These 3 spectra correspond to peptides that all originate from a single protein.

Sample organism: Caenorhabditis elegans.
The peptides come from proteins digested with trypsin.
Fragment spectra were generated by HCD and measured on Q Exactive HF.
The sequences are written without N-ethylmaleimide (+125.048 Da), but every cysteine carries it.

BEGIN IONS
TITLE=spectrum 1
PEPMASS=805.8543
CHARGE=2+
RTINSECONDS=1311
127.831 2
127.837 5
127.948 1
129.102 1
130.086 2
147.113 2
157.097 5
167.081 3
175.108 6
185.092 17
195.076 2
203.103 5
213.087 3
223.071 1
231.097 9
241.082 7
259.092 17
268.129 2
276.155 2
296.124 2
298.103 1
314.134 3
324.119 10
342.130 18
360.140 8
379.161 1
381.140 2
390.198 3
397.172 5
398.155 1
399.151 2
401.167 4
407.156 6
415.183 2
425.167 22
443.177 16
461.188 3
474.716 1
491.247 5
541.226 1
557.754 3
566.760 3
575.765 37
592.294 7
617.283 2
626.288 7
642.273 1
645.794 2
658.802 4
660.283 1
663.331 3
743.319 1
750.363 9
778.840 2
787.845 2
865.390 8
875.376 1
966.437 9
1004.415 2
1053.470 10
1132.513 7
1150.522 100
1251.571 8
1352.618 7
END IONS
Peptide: EETTPSTDSATTNEK [very high]
Matched peaks: y1 147.113; y2 276.155; y3 390.198; y4 491.247; y5 592.294; y6 663.331; y7 750.363; y8 865.390; y9 966.437; y10 1053.470; y11 1150.522; y11^2 575.765; y12 1251.571; y12^2 626.288; y13 1352.618; b2 259.092; b3 360.140; b4 461.188; y1-H2O 129.102; y1-NH3 130.086; y9-H2O^2 474.716; y11-H2O 1132.513; y11-H2O^2 566.760; y12-H2O^2 617.283; b2-H2O 241.082; b3-H2O 342.130; b4-H2O 443.177; a2 231.097; PS-CO internal 157.097; PS-H2O internal 167.081; TT-CO internal 175.108; PS internal 185.092; TT internal 203.103; PSTD internal 401.167

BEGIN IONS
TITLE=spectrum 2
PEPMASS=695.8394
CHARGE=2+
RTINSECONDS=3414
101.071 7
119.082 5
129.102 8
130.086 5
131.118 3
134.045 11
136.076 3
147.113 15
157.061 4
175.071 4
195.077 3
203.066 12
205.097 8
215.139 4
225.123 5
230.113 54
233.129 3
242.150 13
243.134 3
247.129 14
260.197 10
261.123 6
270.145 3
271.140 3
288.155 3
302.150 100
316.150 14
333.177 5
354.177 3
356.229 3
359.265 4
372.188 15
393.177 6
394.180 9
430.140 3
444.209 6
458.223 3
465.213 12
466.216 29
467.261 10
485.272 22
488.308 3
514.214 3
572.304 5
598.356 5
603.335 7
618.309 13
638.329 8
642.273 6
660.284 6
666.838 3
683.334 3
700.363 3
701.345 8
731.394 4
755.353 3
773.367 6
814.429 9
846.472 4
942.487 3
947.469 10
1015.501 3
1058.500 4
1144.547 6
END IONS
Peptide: SDIQSEIK(+114.04)ELD [very high]
Matched peaks: y1 134.045; y2 247.129; y4 618.309; y5 731.394; y7 947.469; b2 203.066; b3 316.150; b4 444.209; b6 660.284; b7 773.367; b8 1015.501; b9 1144.547; y8-NH3 1058.500; b5-NH3 514.214; b6-H2O 642.273; b7-H2O 755.353; a2 175.071; a3 288.155; IQSE internal 458.223; EIK(+114.04)-H2O internal 467.261; EIK(+114.04) internal 485.272; SEIK(+114.04) internal 572.304; IK(+114.04)EL internal 598.356; imm. Q 101.071

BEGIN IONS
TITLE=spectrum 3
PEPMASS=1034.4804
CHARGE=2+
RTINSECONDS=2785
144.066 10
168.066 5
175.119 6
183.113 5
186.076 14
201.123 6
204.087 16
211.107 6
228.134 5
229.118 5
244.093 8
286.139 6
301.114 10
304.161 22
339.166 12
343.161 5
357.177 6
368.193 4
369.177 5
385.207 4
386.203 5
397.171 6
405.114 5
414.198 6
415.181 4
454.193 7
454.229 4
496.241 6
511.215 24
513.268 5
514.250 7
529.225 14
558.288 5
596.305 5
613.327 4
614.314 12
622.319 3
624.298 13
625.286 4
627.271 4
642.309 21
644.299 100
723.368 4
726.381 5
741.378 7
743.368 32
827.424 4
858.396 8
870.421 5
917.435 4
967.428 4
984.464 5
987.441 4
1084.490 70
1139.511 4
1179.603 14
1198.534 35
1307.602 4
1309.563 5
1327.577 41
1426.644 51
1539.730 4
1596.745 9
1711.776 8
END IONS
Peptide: EVQDGIVENPEDVPQDER [very high]
Matched peaks: y1 175.119; y2 304.161; y5 644.299; y6 743.368; y7 858.396; y8 987.441; y9 1084.490; y10 1198.534; y11 1327.577; y12 1426.644; y13 1539.730; y14 1596.745; y15 1711.776; b2 229.118; b3 357.177; b5 529.225; b6 642.309; b7 741.378; b8 870.421; b9 984.464; y5-NH3 627.271; y11-H2O 1309.563; b2-H2O 211.107; b3-H2O 339.166; b4-H2O 454.193; b5-H2O 511.215; b6-H2O 624.298; b6-NH3 625.286; b7-H2O 723.368; b9-NH3 967.428; a2 201.123; a6 614.314; VQ internal 228.134; QD internal 244.093; DGI internal 286.139; QDG internal 301.114; VQD internal 343.161; DGIV internal 385.207; QDGI internal 414.198

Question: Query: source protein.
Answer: Tetratricopeptide SHNi-TPR domain-containing protein (nasp-2, O17687).

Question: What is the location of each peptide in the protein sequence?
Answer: EETTPSTDSATTNEK (37-51), EVQDGIVENPEDVPQDER (216-233), SDIQSEIKELD (471-481).

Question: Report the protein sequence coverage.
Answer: Of the 582 residues in the protein, the peptides cover 44, or 8%.